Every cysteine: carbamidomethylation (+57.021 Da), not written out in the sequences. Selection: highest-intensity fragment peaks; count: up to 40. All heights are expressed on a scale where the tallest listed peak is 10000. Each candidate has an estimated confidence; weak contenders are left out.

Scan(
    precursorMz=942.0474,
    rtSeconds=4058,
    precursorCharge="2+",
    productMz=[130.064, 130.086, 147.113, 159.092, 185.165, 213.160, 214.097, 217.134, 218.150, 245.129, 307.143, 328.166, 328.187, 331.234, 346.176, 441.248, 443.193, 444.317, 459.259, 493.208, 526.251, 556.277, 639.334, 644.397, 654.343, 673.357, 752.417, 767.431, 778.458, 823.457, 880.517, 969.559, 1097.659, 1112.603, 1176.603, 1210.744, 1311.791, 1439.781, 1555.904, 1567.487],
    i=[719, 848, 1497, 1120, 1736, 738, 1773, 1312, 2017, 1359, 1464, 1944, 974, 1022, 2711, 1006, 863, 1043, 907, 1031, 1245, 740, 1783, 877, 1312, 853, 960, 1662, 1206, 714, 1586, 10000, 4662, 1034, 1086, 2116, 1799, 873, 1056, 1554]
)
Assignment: VIDPFTIKPIDAELLAK
How sure: confident
Mods: none
Molecular formula: C89H147N19O25
Calculated monoisotopic mass: 1882.0816 Da
Residues the ladder does not order: V1-I2, P4-F5, P9-D11, A12-E13
Annotation:
m/z 147.113: y1
m/z 218.150: y2
m/z 331.234: y3
m/z 444.317: y4
m/z 644.397: y6
m/z 969.559: y9
m/z 1097.659: y10
m/z 1210.744: y11
m/z 1311.791: y12
m/z 1555.904: y14
m/z 778.458: y14^2
m/z 213.160: b2
m/z 328.187: b3
m/z 673.357: b6
m/z 1439.781: b13
m/z 130.086: y1-NH3
m/z 185.165: a2
m/z 217.134: internal PF-CO
m/z 245.129: internal PF
m/z 328.166: internal PFT-H2O
m/z 346.176: internal PFT
m/z 459.259: internal PFTI
m/z 526.251: internal PIDAE
m/z 639.334: internal PIDAEL

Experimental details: Species: Schistosoma mansoni. The sample: material: esophageal fragment; time: adult, 45 days after mouse infection. The peptides result from digestion with trypsin.